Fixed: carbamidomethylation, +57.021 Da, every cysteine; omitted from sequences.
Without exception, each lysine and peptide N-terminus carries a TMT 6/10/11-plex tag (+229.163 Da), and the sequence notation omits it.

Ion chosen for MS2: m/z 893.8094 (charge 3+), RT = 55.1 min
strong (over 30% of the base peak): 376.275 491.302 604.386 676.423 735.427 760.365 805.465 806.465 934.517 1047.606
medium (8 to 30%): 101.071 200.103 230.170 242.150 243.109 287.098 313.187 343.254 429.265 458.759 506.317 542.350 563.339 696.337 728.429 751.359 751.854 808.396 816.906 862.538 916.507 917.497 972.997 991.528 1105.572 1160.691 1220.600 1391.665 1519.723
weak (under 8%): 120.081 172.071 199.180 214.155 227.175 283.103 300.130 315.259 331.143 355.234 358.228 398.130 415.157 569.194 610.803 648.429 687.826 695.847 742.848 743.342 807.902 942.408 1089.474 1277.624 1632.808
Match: IYGIEEGNDGNQIIQAMIDK, probability 99%
Calculated monoisotopic mass: 2678.3991 Da; Backbone bonds with an ion: 18 of 19; Order taken from the database: I14-Q15
Peak annotations:
  376.28 y1+
  491.30 y2+
  604.39 y3+
  735.43 y4+
  806.47 y5+
  1047.61 y7+
  1160.69 y8+
  343.25 b1+
  506.32 b2+
  563.34 b3+
  676.42 b4+
  805.47 b5+
  934.52 b6+
  991.53 b7+
  1105.57 b8+
  1220.60 b9+
  1277.62 b10+
  1391.67 b11+
  1519.72 b12+
  1632.81 b13+
  917.50 y6-NH3+
  458.76 y6-H2O++
  315.26 a1+
  648.43 a4+
  172.07 internal-GN
  199.18 internal-II-CO
  200.10 internal-QA
  214.16 internal-QI-CO
  227.18 internal-II
  242.15 internal-QI
  243.11 internal-NQ
  287.10 internal-GND
  300.13 internal-GNQ
  313.19 internal-IQA
  331.14 internal-QAM
  355.23 internal-QII
  415.16 internal-DGNQ
  101.07 imm Q
  230.17 intact tag

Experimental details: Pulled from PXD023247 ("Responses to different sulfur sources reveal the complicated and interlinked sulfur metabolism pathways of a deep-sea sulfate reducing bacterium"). Origin (species): Oceanidesulfovibrio marinus. The sample: run type: fraction series; strain: CS1; material: cells. Proteolysis: trypsin. Instrument = Q Exactive Plus; fragmentation = HCD.